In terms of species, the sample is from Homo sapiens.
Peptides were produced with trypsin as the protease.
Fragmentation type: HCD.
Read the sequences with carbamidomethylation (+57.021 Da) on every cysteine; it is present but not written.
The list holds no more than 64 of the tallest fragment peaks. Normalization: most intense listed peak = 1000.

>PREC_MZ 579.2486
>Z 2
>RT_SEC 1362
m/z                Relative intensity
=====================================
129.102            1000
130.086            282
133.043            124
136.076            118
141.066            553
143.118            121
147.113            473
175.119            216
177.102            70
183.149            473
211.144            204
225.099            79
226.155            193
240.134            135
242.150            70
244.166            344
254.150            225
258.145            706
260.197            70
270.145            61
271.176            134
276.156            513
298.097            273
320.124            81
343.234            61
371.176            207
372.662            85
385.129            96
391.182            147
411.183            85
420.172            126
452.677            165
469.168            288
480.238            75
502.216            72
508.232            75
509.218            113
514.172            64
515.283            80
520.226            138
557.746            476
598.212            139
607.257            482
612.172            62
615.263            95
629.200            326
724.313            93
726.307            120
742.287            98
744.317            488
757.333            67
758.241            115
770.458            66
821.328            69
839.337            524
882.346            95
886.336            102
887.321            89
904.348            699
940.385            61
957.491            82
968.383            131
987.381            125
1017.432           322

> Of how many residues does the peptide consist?
9 residues long.

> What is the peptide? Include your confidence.
[+43.0058]-PLCHSEDEK
Certainty: almost certain, 99%
Also possible: none

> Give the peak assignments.
129.10 = y1-H2O | 258.15 = y2-H2O | 904.35 = y7 | 141.07 = b1 | 276.16 = y2 | 744.32 = y6 | 607.26 = y5 | 147.11 = y1 | 1017.43 = y8 | 469.17 = int. HSED | 130.09 = y1-NH3 | 298.10 = int. CH | 254.15 = b2 | 226.16 = a2 | 452.68 = y7²⁺ | 391.18 = y3 | 520.23 = y4 | 133.04 = immonium C(cam) | 726.31 = y6-H2O | 509.22 = y8²⁺ | 886.34 = y7-H2O | 385.13 = int. CHS | 882.35 = b7 | 887.32 = y7-NH3 | 411.18 = int. LCH | 372.66 = y6²⁺ | 225.10 = int. HS | 502.22 = y4-H2O | 514.17 = int. CHSE